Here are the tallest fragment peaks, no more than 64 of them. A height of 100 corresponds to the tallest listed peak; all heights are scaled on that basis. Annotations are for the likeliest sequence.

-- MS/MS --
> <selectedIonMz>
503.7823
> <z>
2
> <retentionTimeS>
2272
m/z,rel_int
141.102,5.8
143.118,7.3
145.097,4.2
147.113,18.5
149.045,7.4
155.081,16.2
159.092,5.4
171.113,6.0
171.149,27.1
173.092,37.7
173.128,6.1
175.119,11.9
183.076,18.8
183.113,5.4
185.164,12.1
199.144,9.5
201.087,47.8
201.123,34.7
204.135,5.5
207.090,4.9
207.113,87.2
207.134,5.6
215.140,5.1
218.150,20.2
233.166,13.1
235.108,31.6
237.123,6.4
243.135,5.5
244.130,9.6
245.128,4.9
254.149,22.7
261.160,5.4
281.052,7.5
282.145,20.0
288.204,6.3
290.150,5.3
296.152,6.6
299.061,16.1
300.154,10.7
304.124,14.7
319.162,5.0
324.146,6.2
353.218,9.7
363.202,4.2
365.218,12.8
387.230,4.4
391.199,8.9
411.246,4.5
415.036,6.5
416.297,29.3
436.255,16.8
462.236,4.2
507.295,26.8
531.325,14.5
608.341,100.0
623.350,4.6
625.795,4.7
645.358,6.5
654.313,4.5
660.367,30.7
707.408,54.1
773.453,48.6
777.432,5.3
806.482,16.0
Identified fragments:
internal-AV-CO: 143.118
y1+: 147.113
internal-AV: 171.113
internal-VV-CO: 171.149
a2+: 173.092
b2-H2O+: 183.076
internal-VV: 199.144
b2+: 201.087
y2-NH3+: 201.123
y2+: 218.150
internal-TAA: 244.130
y5++: 254.149
b3-H2O+: 282.145
internal-AAF: 290.150
b3+: 300.154
y3+: 365.218
internal-TAAF: 391.199
y4+: 436.255
y5+: 507.295
y6+: 608.341
y7+: 707.408
y8+: 806.482
Putative peptide: EAVVTAAFAK (prob. 99%)
Molecular formula: C46H75N11O14
Theoretical neutral mass: 1005.5495 Da
Precursor mass error: +0.5 ppm
Share of listed intensity explained: 52%
Source protein: Calcyphosin (CAPS, Q0VCC0)
Residues: 95-104
Protein's organism: Bos taurus
Observed mass: 1005.550 Da
Residues whose order the peaks leave open: E1-A2

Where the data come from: Sample source (organism): Bos taurus. Experimental condition: material: anterior pituitary; treatment: high plane of nutrition; time: 21 weeks of age. The peptides come from proteins digested with trypsin. Peptides were fragmented with HCD and the spectra were recorded on Q Exactive HF.